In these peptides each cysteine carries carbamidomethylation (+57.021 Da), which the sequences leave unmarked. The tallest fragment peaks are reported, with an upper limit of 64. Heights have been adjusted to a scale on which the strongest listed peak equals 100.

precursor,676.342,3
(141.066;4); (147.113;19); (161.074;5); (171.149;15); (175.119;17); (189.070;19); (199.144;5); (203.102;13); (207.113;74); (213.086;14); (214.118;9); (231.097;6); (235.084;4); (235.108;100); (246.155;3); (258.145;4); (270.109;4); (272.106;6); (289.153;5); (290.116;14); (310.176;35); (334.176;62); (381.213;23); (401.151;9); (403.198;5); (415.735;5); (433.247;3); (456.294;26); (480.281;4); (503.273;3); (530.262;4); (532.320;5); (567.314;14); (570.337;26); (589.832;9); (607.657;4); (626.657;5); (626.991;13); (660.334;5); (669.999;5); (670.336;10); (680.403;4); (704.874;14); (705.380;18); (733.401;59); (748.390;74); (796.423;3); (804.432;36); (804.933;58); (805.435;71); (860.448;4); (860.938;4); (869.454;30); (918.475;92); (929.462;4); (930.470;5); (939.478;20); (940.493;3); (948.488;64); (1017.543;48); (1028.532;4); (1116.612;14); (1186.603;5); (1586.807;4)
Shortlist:
#1 MGTELSTEDRNLLSVAYK: 0.99
Mods: none; Chemical formula: C86H143N23O31S; Monoisotopic mass: 2026.0041 Da; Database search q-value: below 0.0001; Species: Nematostella vectensis; Residues the ladder does not order: T7-E8, R10-L12
Annotation: 147.113 (y1+); 161.074 (a2+); 189.070 (b2+); 258.145 (internal SVA); 272.106 (b3-H2O+); 290.116 (b3+); 310.176 (y2+); 334.176 (internal VAY); 381.213 (y3+); 401.151 (b4-H2O+); 480.281 (y4+); 532.320 (y9++); 567.314 (y5+); 589.832 (y10++); 670.336 (prec-H2O+++); 680.403 (y6+); 704.874 (y12++); 705.380 (y12++ isotope); 748.390 (y13++); 796.423 (y14-NH3++); 804.933 (y14++); 805.435 (y14++ isotope); 860.448 (y15-H2O++); 860.938 (y15-NH3++); 869.454 (y15++); 939.478 (y17-H2O++); 948.488 (y17++)

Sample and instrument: The material is from Nematostella vectensis. Protein cleavage by trypsin. Instrument = Q Exactive; fragmentation = HCD.